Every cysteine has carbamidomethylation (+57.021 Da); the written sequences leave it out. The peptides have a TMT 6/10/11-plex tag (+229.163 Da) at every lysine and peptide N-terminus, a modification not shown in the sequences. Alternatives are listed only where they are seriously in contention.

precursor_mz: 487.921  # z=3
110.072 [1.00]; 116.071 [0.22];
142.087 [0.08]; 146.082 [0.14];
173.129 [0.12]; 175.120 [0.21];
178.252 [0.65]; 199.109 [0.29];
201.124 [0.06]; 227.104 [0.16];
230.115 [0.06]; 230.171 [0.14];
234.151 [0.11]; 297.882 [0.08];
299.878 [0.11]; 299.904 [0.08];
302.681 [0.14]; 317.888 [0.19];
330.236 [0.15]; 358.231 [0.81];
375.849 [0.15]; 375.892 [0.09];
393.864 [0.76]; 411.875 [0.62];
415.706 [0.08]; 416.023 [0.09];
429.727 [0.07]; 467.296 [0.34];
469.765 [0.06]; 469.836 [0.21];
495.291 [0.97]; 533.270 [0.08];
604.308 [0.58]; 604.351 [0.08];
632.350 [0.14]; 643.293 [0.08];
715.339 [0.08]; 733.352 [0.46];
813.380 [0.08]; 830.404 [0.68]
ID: QHHPEATQER
Estimated probability: 0.99
Competing matches: none close
Mods: only the fixed ones
Calculated monoisotopic mass: 1460.7323 Da
Explained intensity: 62%
Source protein: S-adenosylmethionine synthase (metK, B8FSB9)
Location: 200-209
Species: Desulfitobacterium hafniense
Precursor neutral mass: 1460.741 Da
Ion assignments: [(175.120, "y1"), (533.270, "y4"), (604.308, "y5"), (733.352, "y6"), (830.404, "y7"), (415.706, "y7++"), (358.231, "b1"), (495.291, "b2"), (632.350, "b3"), (429.727, "b5++"), (715.339, "y6-H2O"), (813.380, "y7-NH3"), (330.236, "a1"), (467.296, "a2"), (604.351, "a3"), (199.109, "int(PE-CO)"), (227.104, "int(PE)"), (230.115, "int(TQ)"), (110.072, "immonium H"), (230.171, "whole tag")]

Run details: The sample analysed here came from Desulfitobacterium hafniense DCB-2. Sample conditions: strain: DCB-2; material: cells; extract: OFF-Gel peptide fraction; fraction: 07. Digestion: trypsin. Measured on Orbitrap Fusion Lumos (HCD).